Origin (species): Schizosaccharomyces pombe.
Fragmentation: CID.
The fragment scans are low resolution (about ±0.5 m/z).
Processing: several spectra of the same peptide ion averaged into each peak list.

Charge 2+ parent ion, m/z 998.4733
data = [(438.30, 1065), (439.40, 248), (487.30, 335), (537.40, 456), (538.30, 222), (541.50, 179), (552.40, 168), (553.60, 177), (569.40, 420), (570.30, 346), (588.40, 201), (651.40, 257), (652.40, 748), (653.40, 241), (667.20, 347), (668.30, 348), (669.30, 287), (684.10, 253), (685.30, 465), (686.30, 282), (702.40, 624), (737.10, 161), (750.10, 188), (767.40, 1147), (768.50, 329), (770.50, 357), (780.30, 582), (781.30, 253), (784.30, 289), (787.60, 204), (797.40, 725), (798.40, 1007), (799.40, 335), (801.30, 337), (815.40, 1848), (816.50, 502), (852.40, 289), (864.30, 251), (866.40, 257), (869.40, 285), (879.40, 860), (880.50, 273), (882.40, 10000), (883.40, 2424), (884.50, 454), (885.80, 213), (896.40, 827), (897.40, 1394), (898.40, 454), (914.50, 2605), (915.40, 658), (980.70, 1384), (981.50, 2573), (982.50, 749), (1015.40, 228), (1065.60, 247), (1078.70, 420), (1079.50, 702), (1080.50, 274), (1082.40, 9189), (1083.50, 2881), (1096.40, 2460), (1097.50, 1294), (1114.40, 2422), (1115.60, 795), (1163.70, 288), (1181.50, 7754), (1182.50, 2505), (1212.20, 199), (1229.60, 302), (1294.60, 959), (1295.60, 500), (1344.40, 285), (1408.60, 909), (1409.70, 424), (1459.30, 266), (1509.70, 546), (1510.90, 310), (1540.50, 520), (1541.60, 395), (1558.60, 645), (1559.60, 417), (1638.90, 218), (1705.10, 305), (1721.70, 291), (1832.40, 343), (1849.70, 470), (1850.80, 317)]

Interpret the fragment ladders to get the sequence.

The precursor ion (m/z 998.4733, charge 2+) has a neutral mass of 1994.932 Da.

From a start of water plus a proton (19.018), the y ions read from the C-terminal end:
y? 438.30: +419.28 = an unresolved gap
y? 537.40: +99.10 = V
y? 652.40: +115.00 = D
y? 767.40: +115.00 = D
y? 882.40: +115.00 = D
y? 981.50: +99.10 = V
y? 1082.40: +100.90 = T
y? 1181.50: +99.10 = V
y? 1294.60: +113.10 = L/I
y? 1408.60: +114.00 = N
y? 1509.70: +101.10 = T
y? 1638.90: +129.20 = E
Last y ion to MH+: 357.04 = an unresolved gap

b series | from N-terminus | start H+ (1.007):
b? 487.30: +486.29 = an unresolved gap
b? 588.40: +101.10 = T
b? 702.40: +114.00 = N
b? 815.40: +113.00 = L/I
b? 914.50: +99.10 = V
b? 1015.40: +100.90 = T
b? 1114.40: +99.00 = V
b? 1229.60: +115.20 = D
b? 1558.60: +329.00 = an unresolved gap
b? 1721.70: +163.10 = Y
b? 1849.70: +128.00 = K/Q
Mass difference, last b ion to MH+ minus H2O: 128.23 = K/Q

These singly charged ions give only part of the sequence: <gap 357.04>ETNLVTVDDDVY(K/Q)(K/Q). Each L may be isoleucine.

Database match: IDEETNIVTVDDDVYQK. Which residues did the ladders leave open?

The gap of 357.04 is IDE, calculated 357.154.
Its calculated mass is 1994.932 Da, and the precursor gives 1994.932.

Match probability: 0.99
Peak labels: 438.30 is y3, 537.40 is y4, 652.40 is y5, 767.40 is y6, 882.40 is y7, 981.50 is y8, 1082.40 is y9, 1181.50 is y10, 1294.60 is y11, 1408.60 is y12, 1509.70 is y13, 1638.90 is y14, 487.30 is b4, 588.40 is b5, 702.40 is b6, 815.40 is b7, 914.50 is b8, 1015.40 is b9, 1114.40 is b10, 1229.60 is b11, 1558.60 is b14, 1721.70 is b15, 1849.70 is b16, 864.30 is y7-H2O, 1163.70 is y10-H2O, 685.30 is b6-NH3, 797.40 is b7-H2O, 798.40 is b7-NH3, 896.40 is b8-H2O, 897.40 is b8-NH3, 1096.40 is b10-H2O, 439.40 is y3 iso1, 653.40 is y5 iso1, 768.50 is y6 iso1, 799.40 is b7-NH3 iso1, 816.50 is b7 iso1, 883.40 is y7 iso1, 898.40 is b8-NH3 iso1, 915.40 is b8 iso1, 982.50 is y8 iso1, 1083.50 is y9 iso1, 1097.50 is b10-H2O iso1, 1115.60 is b10 iso1, 1182.50 is y10 iso1, 1295.60 is y11 iso1, 1409.70 is y12 iso1, 1559.60 is b14 iso1, 1850.80 is b16 iso1